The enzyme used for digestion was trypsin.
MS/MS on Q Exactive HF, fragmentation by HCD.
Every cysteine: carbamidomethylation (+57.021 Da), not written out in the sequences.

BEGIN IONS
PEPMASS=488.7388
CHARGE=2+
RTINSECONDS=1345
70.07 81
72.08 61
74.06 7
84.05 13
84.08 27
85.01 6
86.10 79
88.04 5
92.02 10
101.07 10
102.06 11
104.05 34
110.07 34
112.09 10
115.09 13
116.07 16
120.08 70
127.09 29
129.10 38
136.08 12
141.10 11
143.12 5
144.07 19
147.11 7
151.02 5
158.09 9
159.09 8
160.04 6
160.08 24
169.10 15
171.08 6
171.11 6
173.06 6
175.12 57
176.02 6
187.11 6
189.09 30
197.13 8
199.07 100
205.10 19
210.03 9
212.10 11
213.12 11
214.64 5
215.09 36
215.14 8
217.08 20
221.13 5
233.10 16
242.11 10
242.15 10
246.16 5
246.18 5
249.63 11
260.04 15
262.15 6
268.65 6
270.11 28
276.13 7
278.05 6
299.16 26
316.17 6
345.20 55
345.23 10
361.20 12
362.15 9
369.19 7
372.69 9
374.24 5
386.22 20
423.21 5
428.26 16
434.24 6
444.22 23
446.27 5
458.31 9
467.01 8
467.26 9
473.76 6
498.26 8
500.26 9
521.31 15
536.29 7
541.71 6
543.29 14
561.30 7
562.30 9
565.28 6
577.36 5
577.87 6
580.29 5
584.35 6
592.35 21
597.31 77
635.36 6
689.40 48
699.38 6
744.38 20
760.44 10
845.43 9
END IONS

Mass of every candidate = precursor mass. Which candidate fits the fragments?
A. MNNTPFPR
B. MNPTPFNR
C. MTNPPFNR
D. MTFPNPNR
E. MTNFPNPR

Answer: D, MTFPNPNR.

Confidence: 99%
Fragment assignments: 70.07 = imm. P | 74.06 = imm. T | 104.05 = imm. M | 112.09 = imm. R-NH3 | 120.08 = imm. F | 158.09 = y1-NH3 | 175.12 = y1 | 205.10 = a2 | 215.09 = b2-H2O | 233.10 = b2 | 299.16 = y5 2+ | 362.15 = b3-H2O | 369.19 = y3-NH3 | 372.69 = y6 2+ | 386.22 = y3 | 500.26 = y4 | 580.29 = y5-NH3 | 597.31 = y5 | 744.38 = y6 | 845.43 = y7